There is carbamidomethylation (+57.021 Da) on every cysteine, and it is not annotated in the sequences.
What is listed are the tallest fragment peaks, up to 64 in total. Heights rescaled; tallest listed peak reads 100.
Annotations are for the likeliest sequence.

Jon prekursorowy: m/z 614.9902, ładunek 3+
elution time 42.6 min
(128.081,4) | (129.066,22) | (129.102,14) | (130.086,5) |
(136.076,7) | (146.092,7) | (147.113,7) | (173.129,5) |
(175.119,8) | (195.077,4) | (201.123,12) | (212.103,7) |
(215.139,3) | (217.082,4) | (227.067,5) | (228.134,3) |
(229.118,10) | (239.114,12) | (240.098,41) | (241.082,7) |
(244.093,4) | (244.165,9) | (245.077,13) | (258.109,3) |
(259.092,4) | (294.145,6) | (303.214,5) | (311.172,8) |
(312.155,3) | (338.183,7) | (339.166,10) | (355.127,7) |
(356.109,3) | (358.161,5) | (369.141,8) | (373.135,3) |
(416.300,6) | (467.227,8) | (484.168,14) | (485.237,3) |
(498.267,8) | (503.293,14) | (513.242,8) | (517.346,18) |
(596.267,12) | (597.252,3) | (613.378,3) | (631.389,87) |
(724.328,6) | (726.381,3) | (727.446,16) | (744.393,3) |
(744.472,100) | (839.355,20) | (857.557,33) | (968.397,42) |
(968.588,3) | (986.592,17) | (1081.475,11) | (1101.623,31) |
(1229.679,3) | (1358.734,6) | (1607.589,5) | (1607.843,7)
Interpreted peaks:
y1 +K	147.113
y2 +R	303.214
y3 +L	416.300
y4 +T	517.346
y5 +N	631.389
y6 +I	744.472
y7 +I	857.557
y8 +E	986.592
y9 +D	1101.623
y10 +Q	1229.679
y11 +E	1358.734
y12 2+ +E	744.393
b4	485.237
y1-H2O	129.102
y1-NH3	130.086
y5-H2O	613.378
y6-NH3	727.446
y8-H2O	968.588
b2-H2O	239.114
b2-NH3	240.098
b3-H2O	338.183
b3-NH3	339.166
b4-H2O	467.227
b5-H2O	596.267
b5-NH3	597.252
b6-H2O	724.328
b7-H2O	839.355
b8-H2O	968.397
b9-H2O	1081.475
int(VE-CO)	201.123
int(TL)	215.139
int(DE-CO)	217.082
int(DE-H2O)	227.067
int(QV)	228.134
int(VE)	229.118
int(EE-H2O)	241.082
int(QD)	244.093
int(DE)	245.077
int(EQ)	258.109
int(EE)	259.092
int(EQD-H2O)	355.127
int(VEE)	358.161
int(EQD)	373.135
Shortlist:
1. QQVEEQDEIINTLRK (prob. 99%)
Modifications: none
Molecular formula: C77H131N23O29
Calculated monoisotopic mass: 1841.9483 Da
Order taken from the database: Q1-V3

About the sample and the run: Sample organism: Schistosoma mansoni. Adult worms perfused from mice at 45 days, fixed in RNAlater, microdissected; sonicated, RapiGest denaturation, reduction/alkylation, trypsin digestion; nano-LC-MS/MS DDA on Q Exactive HF, Orbitrap Fusion (CID/HCD) or Q Exactive (geLC). Recorded for this sample: material: esophageal fragment; time: adult, 45 days after mouse infection. Digested with trypsin.